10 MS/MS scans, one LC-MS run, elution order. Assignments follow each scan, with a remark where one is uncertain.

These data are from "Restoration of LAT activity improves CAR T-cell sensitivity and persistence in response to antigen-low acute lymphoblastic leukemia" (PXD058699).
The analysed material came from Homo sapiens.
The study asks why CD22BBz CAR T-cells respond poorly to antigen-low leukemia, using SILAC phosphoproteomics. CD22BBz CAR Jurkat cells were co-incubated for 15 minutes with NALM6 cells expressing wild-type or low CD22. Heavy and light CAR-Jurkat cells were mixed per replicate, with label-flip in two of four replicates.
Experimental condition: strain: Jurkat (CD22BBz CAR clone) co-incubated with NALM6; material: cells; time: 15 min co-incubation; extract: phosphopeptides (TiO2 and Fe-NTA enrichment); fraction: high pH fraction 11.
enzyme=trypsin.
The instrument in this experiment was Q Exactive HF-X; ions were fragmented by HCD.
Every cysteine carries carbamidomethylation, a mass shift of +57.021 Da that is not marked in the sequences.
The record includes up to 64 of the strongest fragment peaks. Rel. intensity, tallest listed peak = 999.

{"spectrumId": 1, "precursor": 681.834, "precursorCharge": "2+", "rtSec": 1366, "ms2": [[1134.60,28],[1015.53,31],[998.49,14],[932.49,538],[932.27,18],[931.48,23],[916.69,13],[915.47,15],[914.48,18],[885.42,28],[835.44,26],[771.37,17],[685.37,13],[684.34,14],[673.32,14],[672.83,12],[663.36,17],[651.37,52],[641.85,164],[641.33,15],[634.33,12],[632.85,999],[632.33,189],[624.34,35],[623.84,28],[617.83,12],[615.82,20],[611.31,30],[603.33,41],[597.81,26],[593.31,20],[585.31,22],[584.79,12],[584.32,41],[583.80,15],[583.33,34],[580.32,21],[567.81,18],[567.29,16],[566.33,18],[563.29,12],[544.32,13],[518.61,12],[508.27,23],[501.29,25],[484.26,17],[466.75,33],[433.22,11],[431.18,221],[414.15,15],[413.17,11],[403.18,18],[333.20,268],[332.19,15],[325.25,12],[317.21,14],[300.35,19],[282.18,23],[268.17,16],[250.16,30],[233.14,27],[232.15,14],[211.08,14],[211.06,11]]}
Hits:
* SR[Label:13C(6)]T[Phospho]PPSAPSQSR[Label:13C(6)] (prob. 70%)
Explained peaks: 268.17 y2; 580.32 y5; 835.44 y8; 932.49 y9; 466.75 y9²⁺; 250.16 b2; 431.18 b3; 563.29 y5-NH3; 634.33 y6-NH3; 914.48 y9-H2O; 915.47 y9-NH3; 1015.53 y10-H3PO4; 508.27 y10-H3PO4²⁺; 232.15 b2-H2O; 233.14 b2-NH3; 333.20 b3-H3PO4; 413.17 b3-H2O; 414.15 b3-NH3; 685.37 b7-H3PO4; 403.18 a3; 632.85 precursor-H3PO4²⁺; 672.83 precursor-H2O²⁺; 673.32 precursor-NH3²⁺

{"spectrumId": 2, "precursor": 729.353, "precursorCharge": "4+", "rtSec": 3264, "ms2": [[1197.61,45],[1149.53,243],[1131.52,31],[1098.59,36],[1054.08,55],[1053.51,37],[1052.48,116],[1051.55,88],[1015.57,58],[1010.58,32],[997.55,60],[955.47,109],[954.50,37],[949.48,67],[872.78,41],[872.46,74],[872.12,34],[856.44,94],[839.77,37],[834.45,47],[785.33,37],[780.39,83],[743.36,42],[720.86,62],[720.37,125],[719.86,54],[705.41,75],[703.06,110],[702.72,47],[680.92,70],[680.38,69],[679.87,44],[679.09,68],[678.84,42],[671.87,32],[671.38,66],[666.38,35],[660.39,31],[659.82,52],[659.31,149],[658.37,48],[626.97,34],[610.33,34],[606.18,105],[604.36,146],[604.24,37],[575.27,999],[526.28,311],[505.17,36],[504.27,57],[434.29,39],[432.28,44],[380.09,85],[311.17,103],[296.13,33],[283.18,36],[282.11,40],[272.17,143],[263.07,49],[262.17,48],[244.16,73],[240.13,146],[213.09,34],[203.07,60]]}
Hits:
* DSPDS[Phospho]PEPPNK[Label:2H(4)]K[Label:2H(4)]PLVEM[Oxidation]DETPQVEK[Label:2H(4)] (prob. 70%)
* DS[Phospho]PDSPEPPNK[Label:2H(4)]K[Label:2H(4)]PLVEM[Oxidation]DETPQVEK[Label:2H(4)] (prob. 20%)
Same sequence; the site is what is uncertain.
Source protein: Integrator complex subunit 13 (INTS13, Q9NVM9); Protein positions: 622-646; Species: Homo sapiens
Explained peaks (first sequence): 604.36 y5; 705.41 y6; 834.45 y7; 949.48 y8; 1054.08 y18²⁺; 703.06 y18³⁺; 678.84 y23⁴⁺; 203.07 b2; 262.17 y2-H2O; 282.11 b3-H2O; 679.09 y23⁴⁺ iso1

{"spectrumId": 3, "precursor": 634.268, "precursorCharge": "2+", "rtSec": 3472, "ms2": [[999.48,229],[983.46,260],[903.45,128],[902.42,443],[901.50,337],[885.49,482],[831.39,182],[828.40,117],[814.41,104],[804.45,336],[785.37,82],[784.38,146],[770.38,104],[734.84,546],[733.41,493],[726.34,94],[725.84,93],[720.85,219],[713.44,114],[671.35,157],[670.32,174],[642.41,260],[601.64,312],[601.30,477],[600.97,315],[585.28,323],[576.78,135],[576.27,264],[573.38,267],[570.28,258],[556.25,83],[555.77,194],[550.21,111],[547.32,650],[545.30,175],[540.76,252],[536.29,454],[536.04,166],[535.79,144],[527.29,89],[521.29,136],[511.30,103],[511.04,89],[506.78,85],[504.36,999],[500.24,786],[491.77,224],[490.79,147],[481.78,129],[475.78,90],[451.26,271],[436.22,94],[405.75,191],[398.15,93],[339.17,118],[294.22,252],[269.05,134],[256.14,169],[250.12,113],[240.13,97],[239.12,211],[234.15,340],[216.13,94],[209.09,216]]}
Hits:
* ST[Phospho]PACS[Phospho]PILR[Label:13C(6)] (prob. 60%)
* S[Phospho]TPACS[Phospho]PILR[Label:13C(6)] (prob. 35%)
Same sequence; the site is what is uncertain.
Source protein: Protein Aster-B (GRAMD1B, Q3KR37); Protein positions: 16-25; Species: Homo sapiens
Explained peaks (first sequence): 294.22 y2; 504.36 y4; 671.35 y5; 831.39 y6; 902.42 y7; 999.48 y8; 500.24 y8²⁺; 269.05 b2; 573.38 y5-H3PO4; 733.41 y6-H3PO4; 804.45 y7-H3PO4; 901.50 y8-H3PO4; 451.26 y8-H3PO4²⁺; 339.17 b4-H3PO4; 585.28 precursor-H3PO4²⁺

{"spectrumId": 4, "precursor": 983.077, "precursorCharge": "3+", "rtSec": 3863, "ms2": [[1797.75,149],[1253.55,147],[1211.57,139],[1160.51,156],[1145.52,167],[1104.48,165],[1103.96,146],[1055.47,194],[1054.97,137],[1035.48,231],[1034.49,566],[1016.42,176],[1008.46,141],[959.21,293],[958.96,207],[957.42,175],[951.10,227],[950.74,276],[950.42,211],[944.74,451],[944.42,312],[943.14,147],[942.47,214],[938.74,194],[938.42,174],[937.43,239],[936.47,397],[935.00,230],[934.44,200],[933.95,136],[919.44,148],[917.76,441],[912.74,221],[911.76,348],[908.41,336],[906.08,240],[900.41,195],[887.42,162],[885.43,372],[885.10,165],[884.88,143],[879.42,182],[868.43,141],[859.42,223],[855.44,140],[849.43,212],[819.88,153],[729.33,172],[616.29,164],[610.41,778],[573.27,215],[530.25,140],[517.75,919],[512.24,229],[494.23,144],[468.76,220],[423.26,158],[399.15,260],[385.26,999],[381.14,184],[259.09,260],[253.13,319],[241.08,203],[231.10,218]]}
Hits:
* EEASLLSHS[Phospho]PGTSNQS[Phospho]QPCS[Phospho]PKPIR (prob. 50%)
* EEASLLS[Phospho]HSPGTSNQS[Phospho]QPCS[Phospho]PKPIR (prob. 25%)
Same sequence; the site is what is uncertain.
Explained peaks (first sequence): 385.26 y3; 610.41 y5; 937.43 y7; 1034.49 y8; 517.75 y8²⁺; 957.42 y16²⁺; 259.09 b2; 530.25 b5; 468.76 y8-H3PO4²⁺; 1145.52 y9-NH3; 573.27 y9-NH3²⁺; 616.29 y10-H3PO4²⁺; 908.41 y16-H3PO4²⁺; 1103.96 y19-H3PO4²⁺; 1160.51 y20-H3PO4²⁺; 241.08 b2-H2O; 399.15 b4-H2O; 512.24 b5-H2O; 1016.42 b9-H2O; 231.10 a2; 950.42 precursor-H3PO4³⁺

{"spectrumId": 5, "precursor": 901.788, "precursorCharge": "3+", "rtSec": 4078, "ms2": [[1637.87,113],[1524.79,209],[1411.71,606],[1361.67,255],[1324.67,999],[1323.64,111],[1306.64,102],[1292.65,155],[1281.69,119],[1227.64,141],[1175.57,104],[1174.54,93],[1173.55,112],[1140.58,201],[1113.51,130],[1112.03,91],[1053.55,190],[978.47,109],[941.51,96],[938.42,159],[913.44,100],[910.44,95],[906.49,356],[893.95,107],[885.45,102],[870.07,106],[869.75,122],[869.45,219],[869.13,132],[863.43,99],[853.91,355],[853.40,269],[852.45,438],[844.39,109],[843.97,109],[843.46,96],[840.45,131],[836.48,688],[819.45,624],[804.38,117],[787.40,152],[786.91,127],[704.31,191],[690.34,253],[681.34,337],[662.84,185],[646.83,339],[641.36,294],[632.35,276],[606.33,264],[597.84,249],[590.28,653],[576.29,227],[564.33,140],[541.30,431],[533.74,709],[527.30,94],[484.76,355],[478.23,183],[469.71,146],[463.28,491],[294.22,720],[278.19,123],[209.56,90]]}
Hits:
* S[Phospho]VSTR[Label:13C(6)]SPHQLLSPSSFSPSATPSQK[Label:2H(4)] (prob. 45%)
* SVSTR[Label:13C(6)]S[Phospho]PHQLLSPSSFSPSATPSQK[Label:2H(4)] (prob. 25%)
* SVS[Phospho]TR[Label:13C(6)]SPHQLLSPSSFSPSATPSQK[Label:2H(4)] (prob. 20%)
* SVST[Phospho]R[Label:13C(6)]SPHQLLSPSSFSPSATPSQK[Label:2H(4)] (prob. 10%)
Same sequence; the site is what is uncertain.
Source protein: DNA polymerase alpha subunit B (POLA2, Q14181); Protein positions: 136-160; Species: Homo sapiens
Explained peaks (first sequence): 463.28 y4; 564.33 y5; 819.45 y8; 906.49 y9; 1053.55 y10; 1140.58 y11; 1324.67 y13; 662.84 y13²⁺; 1411.71 y14; 1524.79 y15; 1637.87 y16; 704.31 b6; 938.42 b8; 469.71 b8²⁺; 533.74 b9²⁺; 590.28 b10²⁺; 1292.65 b11; 646.83 b11²⁺; 690.34 b12²⁺; 606.33 b6-H3PO4; 840.45 b8-H3PO4; 484.76 b9-H3PO4²⁺; 541.30 b10-H3PO4²⁺; 597.84 b11-H3PO4²⁺; 1281.69 b12-H3PO4; 1361.67 b12-H2O; 641.36 b12-H3PO4²⁺; 681.34 b12-H2O²⁺; 1112.03 b21-H2O²⁺; 869.13 precursor-H3PO4³⁺

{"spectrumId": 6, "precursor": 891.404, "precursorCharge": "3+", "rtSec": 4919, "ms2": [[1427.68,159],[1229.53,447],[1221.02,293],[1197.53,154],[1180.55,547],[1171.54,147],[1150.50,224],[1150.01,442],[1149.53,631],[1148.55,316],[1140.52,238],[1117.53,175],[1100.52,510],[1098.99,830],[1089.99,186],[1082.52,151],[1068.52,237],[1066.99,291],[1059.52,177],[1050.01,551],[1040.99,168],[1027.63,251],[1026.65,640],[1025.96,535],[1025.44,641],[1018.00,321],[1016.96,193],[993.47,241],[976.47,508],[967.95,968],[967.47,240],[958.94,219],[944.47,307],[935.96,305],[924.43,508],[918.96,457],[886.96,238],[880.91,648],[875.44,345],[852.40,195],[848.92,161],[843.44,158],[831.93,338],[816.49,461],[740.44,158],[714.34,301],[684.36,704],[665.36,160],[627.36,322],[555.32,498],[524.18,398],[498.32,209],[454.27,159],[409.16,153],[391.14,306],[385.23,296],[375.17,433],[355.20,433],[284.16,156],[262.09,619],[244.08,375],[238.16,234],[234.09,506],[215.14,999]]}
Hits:
* TICTFDSSGFESM[Oxidation]S[Phospho]PIK[Label:2H(4)]ETVSSR[Label:13C(6)] (prob. 90%)
* TICTFDSSGFES[Phospho]M[Oxidation]SPIK[Label:2H(4)]ETVSSR[Label:13C(6)] (prob. 10%)
Same sequence; the site is what is uncertain.
Calculated monoisotopic mass: 2671.1792 Da; Source protein: Cell division cycle-associated protein 2 (CDCA2, Q69YH5); Protein positions: 923-945; Species: Homo sapiens; Order not fixed by the main ion series: T1-I2, F5-D6, F10-E11, S12-I16, S21-R23
Explained peaks (first sequence): 355.20 y3; 454.27 y4; 555.32 y5; 684.36 y6; 816.49 y7; 1427.68 y12; 714.34 y12²⁺; 852.40 y14²⁺; 880.91 y15²⁺; 924.43 y16²⁺; 967.95 y17²⁺; 1098.99 y19²⁺; 1149.53 y20²⁺; 1229.53 y21²⁺; 215.14 b2; 375.17 b3; 665.36 y12-H3PO4²⁺; 831.93 y15-H3PO4²⁺; 848.92 y15-CH4SO²⁺; 875.44 y16-H3PO4²⁺; 918.96 y17-H3PO4²⁺; 958.94 y17-H2O²⁺; 976.47 y18-H3PO4²⁺; 1016.96 y18-NH3²⁺; 1050.01 y19-H3PO4²⁺; 1066.99 y19-CH4SO²⁺; 1089.99 y19-H2O²⁺; 1100.52 y20-H3PO4²⁺; 1140.52 y20-H2O²⁺; 1180.55 y21-H3PO4²⁺; 1221.02 y21-NH3²⁺; 1150.50 b20-H2O²⁺; 1197.53 b22-H3PO4²⁺; 234.09 internal CT-CO; 244.08 internal CT-H2O; 262.09 internal CT; 391.14 internal CTF-H2O; 409.16 internal CTF; 524.18 internal CTFD

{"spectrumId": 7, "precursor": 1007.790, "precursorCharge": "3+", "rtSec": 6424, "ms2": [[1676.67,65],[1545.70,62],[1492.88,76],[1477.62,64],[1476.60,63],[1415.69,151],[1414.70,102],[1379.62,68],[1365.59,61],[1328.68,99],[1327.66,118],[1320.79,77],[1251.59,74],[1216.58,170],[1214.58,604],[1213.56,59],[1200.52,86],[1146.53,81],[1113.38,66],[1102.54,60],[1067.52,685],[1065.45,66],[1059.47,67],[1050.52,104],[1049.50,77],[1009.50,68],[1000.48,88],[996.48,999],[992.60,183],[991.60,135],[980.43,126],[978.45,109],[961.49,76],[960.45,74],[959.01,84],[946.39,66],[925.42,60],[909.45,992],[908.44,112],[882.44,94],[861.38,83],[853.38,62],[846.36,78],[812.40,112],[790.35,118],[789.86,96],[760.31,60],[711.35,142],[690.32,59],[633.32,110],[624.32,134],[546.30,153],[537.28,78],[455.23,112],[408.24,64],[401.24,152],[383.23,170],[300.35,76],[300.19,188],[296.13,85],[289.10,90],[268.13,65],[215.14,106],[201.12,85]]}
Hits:
* SVITYS[Phospho]PTTGTCQMSLFASPTSSEEQK[Label:2H(4)] (prob. 65%)
* SVITYSPT[Phospho]TGTCQMSLFASPTSSEEQK[Label:2H(4)] (prob. 10%)
* SVITYSPTT[Phospho]GTCQMSLFASPTSSEEQK[Label:2H(4)] (prob. 10%)
* SVITYSPTTGT[Phospho]CQMSLFASPTSSEEQK[Label:2H(4)] (prob. 10%)
Same sequence; the site is what is uncertain.
Source protein: Centromere protein R (ITGB3BP, Q13352); Protein positions: 28-54; Species: Homo sapiens
Explained peaks (first sequence): 408.24 y3; 537.28 y4; 624.32 y5; 711.35 y6; 812.40 y7; 909.45 y8; 455.23 y8²⁺; 996.48 y9; 1067.52 y10; 1214.58 y11; 1327.66 y12; 1414.70 y13; 300.19 b3; 401.24 b4; 1476.60 b13; 1049.50 y10-H2O; 383.23 b4-H2O; 546.30 b5-H2O; 633.32 b6-H3PO4; 1676.67 b15-H2O; 201.12 internal SL; 215.14 internal IT; 289.10 internal CQ; 1477.62 b13 iso1

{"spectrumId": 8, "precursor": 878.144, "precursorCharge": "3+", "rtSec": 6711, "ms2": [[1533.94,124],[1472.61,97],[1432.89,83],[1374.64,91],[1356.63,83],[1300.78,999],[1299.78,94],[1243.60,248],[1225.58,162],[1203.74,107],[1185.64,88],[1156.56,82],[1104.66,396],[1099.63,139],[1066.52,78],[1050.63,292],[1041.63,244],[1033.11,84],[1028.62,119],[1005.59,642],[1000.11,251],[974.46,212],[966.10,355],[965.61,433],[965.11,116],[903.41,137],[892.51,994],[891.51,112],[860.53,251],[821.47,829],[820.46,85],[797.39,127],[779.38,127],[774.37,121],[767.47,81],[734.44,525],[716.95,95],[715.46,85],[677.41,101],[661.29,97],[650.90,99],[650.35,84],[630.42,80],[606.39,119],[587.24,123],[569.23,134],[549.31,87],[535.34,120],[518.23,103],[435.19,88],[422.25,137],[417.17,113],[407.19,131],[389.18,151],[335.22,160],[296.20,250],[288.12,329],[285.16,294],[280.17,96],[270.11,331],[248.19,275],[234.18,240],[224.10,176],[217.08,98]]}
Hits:
* ESAFTS[Phospho]PISVTK[Label:2H(4)]PVVLASGAALSSPK[Label:2H(4)] (prob. 98%)
Calculated monoisotopic mass: 2631.4012 Da; Source protein: Vasculin-like protein 1 (GPBP1L1, Q9HC44); Protein positions: 269-294; Species: Homo sapiens; Order not fixed by the main ion series: E1-S2, T5-I8, S9-V10, P25-K26
Explained peaks: 248.19 y2; 335.22 y3; 422.25 y4; 535.34 y5; 677.41 y7; 734.44 y8; 821.47 y9; 892.51 y10; 1005.59 y11; 1104.66 y12; 1203.74 y13; 1300.78 y14; 650.90 y14²⁺; 1432.89 y15; 716.95 y15²⁺; 1533.94 y16; 860.53 y18²⁺; 1099.63 y22²⁺; 217.08 b2; 288.12 b3; 435.19 b4; 1000.11 y21-H3PO4²⁺; 1050.63 y22-H3PO4²⁺; 270.11 b3-H2O; 417.17 b4-H2O; 518.23 b5-H2O; 407.19 a4; 234.18 internal TK[Label:2H(4)]; 296.20 internal PVV; 630.42 internal PISVTK[Label:2H(4)]

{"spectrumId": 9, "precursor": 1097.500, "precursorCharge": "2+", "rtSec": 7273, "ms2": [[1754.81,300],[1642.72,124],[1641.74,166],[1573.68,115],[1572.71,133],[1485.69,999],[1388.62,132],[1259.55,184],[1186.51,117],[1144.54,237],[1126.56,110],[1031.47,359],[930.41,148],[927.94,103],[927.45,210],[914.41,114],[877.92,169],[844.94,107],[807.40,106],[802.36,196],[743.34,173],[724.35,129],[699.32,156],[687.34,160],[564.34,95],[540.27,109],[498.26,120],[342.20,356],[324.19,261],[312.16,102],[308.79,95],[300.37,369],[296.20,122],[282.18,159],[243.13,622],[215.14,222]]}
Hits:
* ELVLS[Phospho]SPEDLTQDFEEMK[Label:2H(4)] (prob. 80%)
* ELVLSS[Phospho]PEDLTQDFEEMK[Label:2H(4)] (prob. 20%)
Same sequence; the site is what is uncertain.
Source protein: Microtubule-associated protein 1A (MAP1A, P78559); Protein positions: 522-539; Species: Homo sapiens
Explained peaks (first sequence): 282.18 y2; 540.27 y4; 687.34 y5; 802.36 y6; 930.41 y7; 1031.47 y8; 1144.54 y9; 1388.62 y11; 1485.69 y12; 743.34 y12²⁺; 1572.71 y13; 243.13 b2; 342.20 b3; 1126.56 y9-H2O; 1641.74 y14-H3PO4; 1754.81 y15-H3PO4; 877.92 y15-H3PO4²⁺; 927.45 y16-H3PO4²⁺; 324.19 b3-H2O; 215.14 a2

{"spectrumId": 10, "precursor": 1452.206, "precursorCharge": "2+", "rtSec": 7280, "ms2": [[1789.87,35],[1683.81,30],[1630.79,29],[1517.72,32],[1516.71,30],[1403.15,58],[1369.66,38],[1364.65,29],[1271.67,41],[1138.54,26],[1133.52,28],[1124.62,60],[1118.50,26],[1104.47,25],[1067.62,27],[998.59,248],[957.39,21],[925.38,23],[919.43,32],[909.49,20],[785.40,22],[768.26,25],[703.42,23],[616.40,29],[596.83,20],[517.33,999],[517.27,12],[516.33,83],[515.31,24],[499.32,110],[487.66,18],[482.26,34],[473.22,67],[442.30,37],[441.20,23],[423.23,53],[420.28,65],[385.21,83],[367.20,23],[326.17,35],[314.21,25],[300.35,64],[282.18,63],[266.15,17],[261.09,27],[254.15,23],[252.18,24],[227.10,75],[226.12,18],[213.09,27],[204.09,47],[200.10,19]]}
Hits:
* VSLLFEDDVDSGGSLFGS[Phospho]PPTSVPPATK[Label:2H(4)] (prob. 90%)
Calculated monoisotopic mass: 2902.3827 Da; Order not fixed by the main ion series: V1-D8, V9-D10, S14-L15, F16-S18, P19-T21, P25-A26, T27-K28
Explained peaks: 252.18 y2; 420.28 y4; 517.33 y5; 616.40 y6; 703.42 y7; 998.59 y10; 1369.66 y13; 785.40 y15²⁺; 1683.81 y17; 919.43 b8; 1133.52 b10; 499.32 y5-H2O; 1067.62 y11-H3PO4; 1124.62 y12-H3PO4; 1271.67 y13-H3PO4; 282.18 b3-H2O; 1516.71 b15-H2O; 266.15 internal PPA; 482.26 internal PPTSV